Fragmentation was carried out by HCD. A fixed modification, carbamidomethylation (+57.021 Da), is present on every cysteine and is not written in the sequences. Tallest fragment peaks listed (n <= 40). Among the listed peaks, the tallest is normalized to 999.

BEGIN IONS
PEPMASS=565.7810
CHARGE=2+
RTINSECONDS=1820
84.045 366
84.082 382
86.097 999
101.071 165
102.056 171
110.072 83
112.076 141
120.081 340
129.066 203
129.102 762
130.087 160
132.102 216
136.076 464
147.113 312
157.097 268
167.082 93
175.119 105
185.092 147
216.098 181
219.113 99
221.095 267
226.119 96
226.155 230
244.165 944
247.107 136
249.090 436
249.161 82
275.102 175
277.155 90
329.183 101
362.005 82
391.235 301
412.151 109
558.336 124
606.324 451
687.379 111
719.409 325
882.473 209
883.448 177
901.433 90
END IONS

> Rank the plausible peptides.
M[+15.9949]TYLSQFPK, probability 0.99

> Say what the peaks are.
147.113 y1 +K
244.165 y2 +P
391.235 y3 +F
606.324 y5 +SQ
719.409 y6 +L
882.473 y7 +Y
249.090 b2 +M[+15.9949]T
412.151 b3 +Y
129.102 y1-H2O
130.087 y1-NH3
226.155 y2-H2O
185.092 b2-CH4SO
221.095 a2
216.098 int. SQ
249.161 int. YL-CO
277.155 int. YL
329.183 int. LSQ
84.045 Q-NH3 immonium
84.082 K-NH3 immonium
86.097 L/I immonium
101.071 Q immonium
120.081 F immonium
136.076 Y immonium

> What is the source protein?
Filamin-A (FLNA, P21333), residues 258 to 266 (other genes whose proteins hold it: 2).

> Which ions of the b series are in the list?
b2 and b3.

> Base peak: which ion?
At m/z 86.097: L/I immonium, corresponding to the immonium ion of leucine or isoleucine.